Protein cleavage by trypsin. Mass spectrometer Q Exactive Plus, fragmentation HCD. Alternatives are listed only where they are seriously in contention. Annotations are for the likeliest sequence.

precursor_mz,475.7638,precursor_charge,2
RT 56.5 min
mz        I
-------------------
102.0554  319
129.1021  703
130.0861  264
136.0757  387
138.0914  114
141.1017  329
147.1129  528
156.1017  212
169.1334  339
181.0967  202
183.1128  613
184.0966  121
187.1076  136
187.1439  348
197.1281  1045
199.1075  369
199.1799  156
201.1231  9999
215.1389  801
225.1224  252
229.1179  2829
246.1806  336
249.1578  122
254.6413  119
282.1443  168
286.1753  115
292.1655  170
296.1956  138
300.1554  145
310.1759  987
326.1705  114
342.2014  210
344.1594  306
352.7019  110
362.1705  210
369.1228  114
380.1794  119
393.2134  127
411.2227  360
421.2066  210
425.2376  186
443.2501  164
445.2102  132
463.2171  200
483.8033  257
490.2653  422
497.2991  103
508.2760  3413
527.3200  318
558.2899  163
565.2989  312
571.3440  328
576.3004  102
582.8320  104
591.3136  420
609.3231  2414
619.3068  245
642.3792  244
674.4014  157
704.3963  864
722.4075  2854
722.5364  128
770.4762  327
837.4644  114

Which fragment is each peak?
- 147.11: y1
- 310.18: y2
- 411.22: y3
- 508.28: y4
- 254.64: y4²⁺
- 609.32: y5
- 722.41: y6
- 229.12: b2
- 342.20: b3
- 443.25: b4
- 129.10: y1-H2O
- 130.09: y1-NH3
- 292.17: y2-H2O
- 393.21: y3-H2O
- 490.27: y4-H2O
- 591.31: y5-H2O
- 704.40: y6-H2O
- 352.70: y6-H2O²⁺
- 425.24: b4-H2O
- 201.12: a2
- 181.10: TP-H2O internal
- 187.14: LT-CO internal
- 197.13: LT-H2O internal
- 199.11: TP internal
- 215.14: LT internal
- 282.14: TPT-H2O internal
- 300.16: TPT internal
- 344.16: PTY-H2O internal
- 362.17: PTY internal
- 463.22: TPTY internal
- 136.08: immonium Y

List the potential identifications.
1. DLLTPTYK 99%